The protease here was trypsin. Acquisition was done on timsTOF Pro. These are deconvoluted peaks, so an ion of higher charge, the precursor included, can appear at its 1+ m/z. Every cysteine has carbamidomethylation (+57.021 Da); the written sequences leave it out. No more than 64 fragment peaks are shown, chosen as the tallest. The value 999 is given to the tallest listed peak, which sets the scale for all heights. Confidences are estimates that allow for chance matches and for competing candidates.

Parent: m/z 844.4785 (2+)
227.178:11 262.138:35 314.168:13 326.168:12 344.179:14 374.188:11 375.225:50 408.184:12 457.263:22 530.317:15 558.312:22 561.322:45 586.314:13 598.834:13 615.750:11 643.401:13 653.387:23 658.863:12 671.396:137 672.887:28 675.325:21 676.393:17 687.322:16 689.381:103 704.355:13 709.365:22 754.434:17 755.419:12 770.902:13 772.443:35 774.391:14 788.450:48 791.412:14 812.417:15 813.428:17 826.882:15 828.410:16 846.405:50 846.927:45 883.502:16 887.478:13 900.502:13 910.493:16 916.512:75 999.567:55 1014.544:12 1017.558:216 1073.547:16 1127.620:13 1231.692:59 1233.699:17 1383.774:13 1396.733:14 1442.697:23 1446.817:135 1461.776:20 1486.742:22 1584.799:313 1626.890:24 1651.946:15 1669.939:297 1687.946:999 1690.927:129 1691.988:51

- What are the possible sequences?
  - LETLK(hib)TQVQSVIDK (highly likely)

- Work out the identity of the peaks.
  262.138 → y2
375.225 → y3
561.322 → y5
689.381 → y6
788.450 → y7
916.512 → y8
1017.558 → y9
1231.692 → y10
672.887 → y11++
344.179 → b3
457.263 → b4
671.396 → b5
772.443 → b6
900.502 → b7
999.567 → b8
1127.620 → b9
326.168 → b3-H2O
653.387 → b5-H2O
754.434 → b6-H2O
755.419 → b6-NH3
598.834 → b10-H2O++
643.401 → a5
1687.946 → precursor
530.317 → internal TLK(hib)T
558.312 → internal ETLK(hib)

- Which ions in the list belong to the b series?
  b3, b4, b5, b6, b7, b8 and b9.